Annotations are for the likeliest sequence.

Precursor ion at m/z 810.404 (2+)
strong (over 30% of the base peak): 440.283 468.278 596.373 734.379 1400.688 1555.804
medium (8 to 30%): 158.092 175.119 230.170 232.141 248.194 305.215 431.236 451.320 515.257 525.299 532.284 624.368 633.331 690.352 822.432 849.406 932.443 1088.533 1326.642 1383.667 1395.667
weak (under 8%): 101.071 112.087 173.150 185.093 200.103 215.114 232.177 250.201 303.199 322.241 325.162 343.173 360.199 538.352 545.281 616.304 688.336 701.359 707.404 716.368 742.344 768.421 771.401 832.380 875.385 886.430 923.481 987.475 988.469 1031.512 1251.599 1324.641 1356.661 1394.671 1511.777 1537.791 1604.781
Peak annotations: 101.071 is Q immonium; 112.087 is R-NH3 immonium; 158.092 is y1-NH3; 175.119 is y1; 200.103 is int. AQ; 215.114 is y2-NH3; 232.141 is y2; 305.215 is tag ion; 343.173 is y3-NH3; 360.199 is y3; 431.236 is y4; 440.283 is a1; 468.278 is b1; 515.257 is y5-NH3; 525.299 is b2; 532.284 is y5; 596.373 is a3; 616.304 is y6-NH3; 624.368 is b3; 633.331 is y6; 707.404 is b4-CH4SO; 716.368 is y7-H2O; 734.379 is y7; 771.401 is b4; 822.432 is b5-CH4SO; 832.380 is y8-NH3; 849.406 is y8; 886.430 is b5; 923.481 is b6-CH4SO; 932.443 is y9-CH4SO; 987.475 is b6; 1031.512 is y10-CH4SO; 1088.533 is b7
Best candidate: (+304.21)-YGVM(+15.99)DTTTAQGR
Probability correct: 99%
Elemental formula: C61[13C]7H111N17[15N]2O24S | Monoisotopic mass: 1618.7946 Da | Bonds covered: 11 of 11 | Protein's organism: Homo sapiens

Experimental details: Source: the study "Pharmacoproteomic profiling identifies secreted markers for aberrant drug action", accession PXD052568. The sample comes from Homo sapiens. Recorded for this sample: strain: HepaRG. Proteolysis: trypsin.